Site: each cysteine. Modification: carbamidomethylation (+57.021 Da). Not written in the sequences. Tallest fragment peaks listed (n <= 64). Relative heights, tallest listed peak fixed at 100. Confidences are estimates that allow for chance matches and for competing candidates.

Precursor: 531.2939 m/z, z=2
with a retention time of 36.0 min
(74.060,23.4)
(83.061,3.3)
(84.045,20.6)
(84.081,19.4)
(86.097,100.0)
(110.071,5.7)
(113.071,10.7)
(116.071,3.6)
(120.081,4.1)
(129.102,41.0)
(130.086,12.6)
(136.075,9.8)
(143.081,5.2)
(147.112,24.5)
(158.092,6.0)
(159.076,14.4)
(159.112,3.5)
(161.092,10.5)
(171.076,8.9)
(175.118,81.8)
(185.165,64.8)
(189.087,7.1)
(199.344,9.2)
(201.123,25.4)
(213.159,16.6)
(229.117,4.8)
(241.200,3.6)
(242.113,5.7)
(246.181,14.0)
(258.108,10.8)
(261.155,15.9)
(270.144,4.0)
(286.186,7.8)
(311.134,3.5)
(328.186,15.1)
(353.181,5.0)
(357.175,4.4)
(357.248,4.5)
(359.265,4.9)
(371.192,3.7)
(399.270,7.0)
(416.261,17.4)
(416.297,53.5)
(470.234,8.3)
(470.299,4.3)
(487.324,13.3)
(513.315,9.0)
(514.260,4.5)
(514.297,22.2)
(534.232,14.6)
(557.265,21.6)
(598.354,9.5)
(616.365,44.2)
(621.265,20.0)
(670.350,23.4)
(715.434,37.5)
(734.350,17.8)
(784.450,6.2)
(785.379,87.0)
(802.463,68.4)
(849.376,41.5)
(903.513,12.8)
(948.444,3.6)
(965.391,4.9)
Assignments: y1 at 147.112, y2 at 246.181, y3 at 359.265, y4 at 487.324, y5 at 616.365, y6 at 715.434, y7 at 802.463, y8 at 903.513, b2 at 159.076, y1-H2O at 129.102, y1-NH3 at 130.086, y4-NH3 at 470.299, y5-H2O at 598.354, y7-H2O at 784.450, b3-H2O at 242.113, int EQL-H2O at 353.181, int VEQ at 357.175, int EQL at 371.192, imm. T at 74.060, imm. E-H2O at 84.045, imm. K-NH3 at 84.081, imm. L/I at 86.097
Proposed peptide: ASTSVEQLVK
Probability: 0.99
Runners-up: n/a
Modified residues: none; Explained intensity: 41%; Backbone bonds with an ion: 8 of 9; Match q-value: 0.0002; Observed mass: 1060.573 Da; Order taken from the database: A1-S2
Likely also present: LVDISPM[Oxidation]DR (2+, m/z 531.27): y1 at 175.118, b2 at 213.159, b3 at 328.186, y4 at 534.232, y5 at 621.265, y6 at 734.350, y7 at 849.376, y8 at 948.444

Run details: Source organism: Schistosoma mansoni. Sample conditions: material: esophageal fragment of adult worm; time: adult, 45 days after mouse infection. Proteins were digested with trypsin. Mass spectrometer: Q Exactive HF.